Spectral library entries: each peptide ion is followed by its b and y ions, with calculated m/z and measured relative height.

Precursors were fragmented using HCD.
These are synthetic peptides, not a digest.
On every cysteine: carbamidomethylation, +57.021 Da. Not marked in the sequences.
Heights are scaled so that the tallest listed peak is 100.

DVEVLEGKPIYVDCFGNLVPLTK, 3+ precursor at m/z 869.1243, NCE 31
147.113	7	y1
215.103	25	b2
248.160	19	y2
344.145	41	b3
361.245	4	y3
443.214	21	b4
458.297	100	y4
556.298	7	b5
557.366	11	y5
622.332	3	b11++
670.450	2	y6
685.340	7	b6
742.362	2	b7
784.493	5	y7
841.514	15	y8
868.458	3	y15++
870.457	3	b8
961.016	2	y17++
967.509	2	b9
988.583	6	y9
1025.004	6	b18++
1080.594	6	b10
1082.080	2	y19++
1131.614	3	y20++
1148.613	4	y10
1243.657	5	b11
1263.640	7	y11
1342.725	3	b12
1362.709	3	y12
1457.752	3	b13
1525.772	2	y13
1735.909	4	y15

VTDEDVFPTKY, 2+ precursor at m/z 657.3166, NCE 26
182.081	7	y1
201.123	46	b2
310.176	18	y2
316.150	8	b3
411.224	6	y3
445.193	7	b4
508.277	100	y4
560.220	23	b5
607.782	8	y10++
655.345	46	y5
659.288	16	b6
754.413	12	y6
806.357	12	b7
869.440	20	y7
998.483	15	y8
1004.457	3	b9
1113.510	68	y9
1214.558	31	y10

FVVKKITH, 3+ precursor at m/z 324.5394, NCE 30
156.077	100	y1
247.144	9	b2
249.655	3	y4++
257.124	87	y2
313.703	44	y5++
358.247	3	b6++
363.237	64	y6++
370.208	40	y3
412.771	35	y7++
498.303	78	y4
626.398	70	y5
725.467	9	y6

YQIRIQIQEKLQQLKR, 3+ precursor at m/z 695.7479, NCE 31
175.119	56	y1
292.129	34	b2
303.214	12	y2
393.253	12	y6++
401.732	28	b6++
416.298	16	y3
457.301	38	y7++
458.274	9	b7++
521.822	9	y8++
522.303	12	b8++
544.357	31	y4
561.314	12	b4
585.851	9	y9++
586.825	6	b9++
642.393	9	y10++
672.415	94	y5
674.398	12	b5
707.414	41	b11++
762.965	6	y12++
771.444	9	b12++
785.499	100	y6
802.457	47	b6
835.473	3	b13++
841.015	9	y13++
892.015	3	b14++
897.557	38	y14++
913.594	31	y7
915.541	47	b7
956.062	12	b15++
961.587	9	y15++
1042.637	41	y8
1043.600	38	b8
1170.695	16	y9
1172.642	38	b9
1300.737	6	b10

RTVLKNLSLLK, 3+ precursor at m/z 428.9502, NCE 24
147.113	46	y1
356.727	15	b6++
357.224	31	b3
408.271	15	y7++
413.269	15	b7++
460.313	38	y4
470.309	100	b4
513.327	23	b9++
569.869	23	b10++
573.397	31	y5
598.404	38	b5
687.440	77	y6
815.535	8	y7

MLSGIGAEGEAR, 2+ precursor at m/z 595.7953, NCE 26
175.119	2	y1
245.132	43	b2
246.156	7	y2
332.164	11	b3
389.185	21	b4
401.706	4	y8++
430.217	2	y9++
432.220	11	y4
473.733	16	y10++
502.269	16	b5
530.275	7	y11++
559.291	2	b6
561.263	12	y5
630.328	2	b7
632.300	13	y6
689.321	100	y7
759.371	1	b8
802.405	9	y8
859.427	19	y9
946.459	69	y10
1059.543	5	y11

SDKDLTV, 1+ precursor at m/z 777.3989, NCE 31
203.066	3	b2
219.134	4	y2
331.161	16	b3
446.188	100	b4
447.245	2	y4
559.272	63	b5
575.340	11	y5
660.320	29	b6

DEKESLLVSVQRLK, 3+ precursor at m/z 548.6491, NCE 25
147.113	24	y1
245.077	37	b2
260.197	5	y2
322.216	13	y5++
351.669	5	b6++
365.732	71	y6++
373.172	5	b3
408.211	18	b7++
415.266	50	y7++
416.298	11	y3
457.745	18	b8++
471.808	13	y8++
501.261	13	b9++
502.214	5	b4
528.350	5	y9++
544.357	58	y4
571.866	32	y10++
589.246	5	b5
636.388	87	y11++
643.425	26	y5
692.875	11	b12++
700.435	79	y12++
702.330	37	b6
730.457	100	y6
749.417	16	b13++
764.956	5	y13++
815.415	61	b7
829.525	24	y7
1001.515	5	b9

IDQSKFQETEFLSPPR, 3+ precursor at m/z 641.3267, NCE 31
175.119	11	y1
185.116	4	y3++
228.632	1	y4++
229.118	16	b2
272.172	25	y2
357.177	8	b3
369.224	48	y3
424.219	1	b7++
444.209	2	b4
456.257	100	y4
488.740	2	b8++
539.264	4	b9++
569.341	63	y5
572.304	4	b5
602.304	2	y10++
603.786	7	b10++
677.320	2	b11++
716.409	56	y6
719.372	5	b6
739.886	2	y12++
783.402	6	y13++
845.452	21	y7
847.431	13	b7
904.944	18	y15++
946.499	13	y8
976.473	8	b8
1075.542	6	y9
1077.521	4	b9
1203.600	5	y10
1206.564	12	b10
1350.669	4	y11
1353.632	2	b11

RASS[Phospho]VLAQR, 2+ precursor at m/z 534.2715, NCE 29
175.119	86	y1
228.146	40	b2
303.178	20	y2
315.178	27	b3
374.215	60	y3
487.299	50	y4
586.367	100	y5
694.328	48	b6
765.365	35	b7
893.424	36	b8
911.435	24	y8

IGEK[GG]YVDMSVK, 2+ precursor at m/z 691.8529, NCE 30
147.113	31	y1
171.113	17	b2
246.181	14	y2
300.155	8	b3
333.213	21	y3
464.254	43	y4
525.750	2	b8++
542.293	60	b4
579.281	43	y5
606.800	23	y9++
635.311	83	y10++
678.349	51	y6
705.357	12	b5
804.425	13	b6
841.412	100	y7
919.452	12	b7
1050.492	5	b8
1083.550	28	y8
1137.525	7	b9
1212.593	8	y9
1236.593	4	b10
1269.614	27	y10

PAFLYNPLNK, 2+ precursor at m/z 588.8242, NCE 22
147.113	11	y1
169.097	75	b2
261.156	18	y2
316.166	50	b3
429.250	39	b4
471.293	28	y4
504.779	9	y8++
585.336	31	y5
592.313	17	b5
706.356	15	b6
748.399	93	y6
861.483	49	y7
916.493	8	b8
1008.551	100	y8
1030.536	8	b9
1079.588	25	y9

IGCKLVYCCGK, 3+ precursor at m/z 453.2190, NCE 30
147.113	11	y1
171.113	9	b2
204.134	17	y2
331.143	5	b3
344.133	4	y5++
364.165	35	y3
459.238	36	b4
514.257	27	y8++
524.196	55	y4
572.323	13	b5
594.272	19	y9++
622.783	88	y10++
671.391	9	b6
687.259	100	y5
786.327	70	y6
899.411	60	y7
1027.506	15	y8

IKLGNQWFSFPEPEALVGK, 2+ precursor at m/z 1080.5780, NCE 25
204.134	26	y2
242.186	4	b2
303.203	32	y3
416.287	20	y4
487.324	20	y5
654.393	10	b6
713.419	46	y7
840.473	22	b7
872.938	29	b15++
929.480	26	b16++
939.515	100	y9
959.989	31	y17++
979.015	9	b17++
987.541	34	b8
1024.036	17	y18++
1074.573	24	b9
1086.583	23	y10
1173.615	44	y11
1221.641	55	b10
1320.683	40	y12
1447.737	46	b12
1506.763	26	y13
1744.869	8	b15
1805.886	16	y16
1857.953	8	b16
1918.970	7	y17
1957.022	10	b17